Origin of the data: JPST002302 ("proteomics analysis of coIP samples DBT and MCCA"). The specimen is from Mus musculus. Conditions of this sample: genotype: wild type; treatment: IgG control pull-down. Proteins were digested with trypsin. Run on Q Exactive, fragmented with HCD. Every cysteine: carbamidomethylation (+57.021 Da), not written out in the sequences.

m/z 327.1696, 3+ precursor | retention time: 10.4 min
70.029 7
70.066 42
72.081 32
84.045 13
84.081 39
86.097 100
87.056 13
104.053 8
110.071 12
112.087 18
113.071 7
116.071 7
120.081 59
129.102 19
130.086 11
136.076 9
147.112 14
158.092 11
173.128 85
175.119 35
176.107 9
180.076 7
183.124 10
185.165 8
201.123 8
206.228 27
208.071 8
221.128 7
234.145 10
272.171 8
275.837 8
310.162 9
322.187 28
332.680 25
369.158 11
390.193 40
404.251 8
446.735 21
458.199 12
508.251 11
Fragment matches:
m/z 84.045: imm E-H2O
m/z 86.097: imm L/I
m/z 112.087: imm R-NH3
m/z 120.081: imm F
m/z 158.092: y1-NH3
m/z 173.128: a2
m/z 175.119: y1
m/z 201.123: b2
m/z 322.187: y2
m/z 332.680: y5²⁺
m/z 390.193: y6²⁺
m/z 446.735: y7²⁺
m/z 458.199: int. DRGE
m/z 508.251: y4
ID: SLDRGEFR (0.95)
Modified residues: none
Molecular formula: C41H66N14O14
Calculated mass: 978.4883 Da
Mass error: -1.3 ppm
Matched intensity: 57%
Bonds covered: 6 of 7
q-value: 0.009
Source protein: Unconventional myosin-Ic (Myo1c, Q9WTI7)
Position in protein: 536-543
Taxon: Mus musculus
Measured neutral mass: 978.487 Da